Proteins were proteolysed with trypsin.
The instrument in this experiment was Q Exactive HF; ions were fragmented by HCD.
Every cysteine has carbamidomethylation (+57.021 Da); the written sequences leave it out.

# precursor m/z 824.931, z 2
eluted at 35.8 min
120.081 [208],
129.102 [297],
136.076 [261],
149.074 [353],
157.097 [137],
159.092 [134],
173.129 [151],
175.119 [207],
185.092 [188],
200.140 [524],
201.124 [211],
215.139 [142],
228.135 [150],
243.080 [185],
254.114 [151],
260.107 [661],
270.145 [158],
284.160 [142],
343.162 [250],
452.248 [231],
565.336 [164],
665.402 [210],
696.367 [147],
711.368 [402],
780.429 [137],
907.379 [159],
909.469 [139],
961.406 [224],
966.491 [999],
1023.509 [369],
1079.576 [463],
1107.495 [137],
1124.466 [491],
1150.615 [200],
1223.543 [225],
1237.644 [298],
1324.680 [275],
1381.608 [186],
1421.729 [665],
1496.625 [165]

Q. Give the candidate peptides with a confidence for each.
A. NLPSSALGEDTYLIR - confident

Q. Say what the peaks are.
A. y8 at 966.49 | y13 at 1421.73 | a2 at 200.14 | y9 at 1079.58 | y13²⁺ at 711.37 | y11 at 1237.64 | y12 at 1324.68 | Y immonium at 136.08 | int. PSSA at 343.16 | y5 at 665.40 | y1 at 175.12 | y10 at 1150.62 | int. PS at 185.09 | b2 at 228.14 | y7 at 909.47 | y6 at 780.43 | int. PS-CO at 157.10

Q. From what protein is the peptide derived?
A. Phosphoribosylformylglycinamidine synthase (ADE6, P38972), residues 88 to 102.

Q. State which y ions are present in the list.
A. y1, y5, y6, y7, y8, y9, y10, y11, y12 and y13.

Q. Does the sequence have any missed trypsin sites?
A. The peptide contains none.